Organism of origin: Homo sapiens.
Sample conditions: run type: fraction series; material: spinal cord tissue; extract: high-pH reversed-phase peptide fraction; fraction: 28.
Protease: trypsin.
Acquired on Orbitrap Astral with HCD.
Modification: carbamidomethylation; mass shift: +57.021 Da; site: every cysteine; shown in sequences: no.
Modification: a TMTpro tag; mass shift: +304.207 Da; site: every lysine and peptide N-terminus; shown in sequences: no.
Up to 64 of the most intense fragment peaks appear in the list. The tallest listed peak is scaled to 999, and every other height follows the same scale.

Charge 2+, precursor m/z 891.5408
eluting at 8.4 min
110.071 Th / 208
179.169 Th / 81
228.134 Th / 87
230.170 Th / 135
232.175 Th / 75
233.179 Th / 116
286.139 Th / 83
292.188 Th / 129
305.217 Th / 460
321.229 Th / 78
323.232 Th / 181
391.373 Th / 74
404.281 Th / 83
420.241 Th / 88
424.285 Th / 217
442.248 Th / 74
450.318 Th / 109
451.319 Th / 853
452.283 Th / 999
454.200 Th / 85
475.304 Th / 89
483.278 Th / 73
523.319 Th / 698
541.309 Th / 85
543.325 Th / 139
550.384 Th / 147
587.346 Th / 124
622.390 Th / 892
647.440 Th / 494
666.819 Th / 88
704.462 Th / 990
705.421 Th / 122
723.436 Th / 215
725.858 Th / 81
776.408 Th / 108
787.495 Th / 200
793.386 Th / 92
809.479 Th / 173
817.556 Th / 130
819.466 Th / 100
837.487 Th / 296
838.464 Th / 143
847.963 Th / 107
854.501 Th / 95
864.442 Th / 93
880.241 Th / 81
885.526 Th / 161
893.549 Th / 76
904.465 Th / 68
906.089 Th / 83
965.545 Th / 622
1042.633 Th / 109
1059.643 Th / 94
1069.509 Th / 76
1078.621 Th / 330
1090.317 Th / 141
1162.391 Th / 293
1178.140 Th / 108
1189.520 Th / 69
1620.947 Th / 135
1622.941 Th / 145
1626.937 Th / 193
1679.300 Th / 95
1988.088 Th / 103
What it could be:
1. FAVTNQIGPVK - 99%
Modifications: only the fixed ones
Theoretical neutral mass: 1781.0697 Da
Cleavages seen: 10 of 10
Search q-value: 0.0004
Source protein: Nidogen-2 (NID2, Q14112)
Species: Homo sapiens
Measured neutral mass: 1781.067 Da
Residues the ladder does not order: none
Fragment assignments: y1 at 451.32, y2 at 550.38, y3 at 647.44, y4 at 704.46, y5 at 817.56, y7 at 1059.64, b1 at 452.28, b2 at 523.32, b3 at 622.39, b4 at 723.44, b5 at 837.49, b6 at 965.55, b7 at 1078.62, y7-NH3 at 1042.63, b4-H2O at 705.42, b5-H2O at 819.47, a1 at 424.29, a5 at 809.48, cleaved tag at 305.22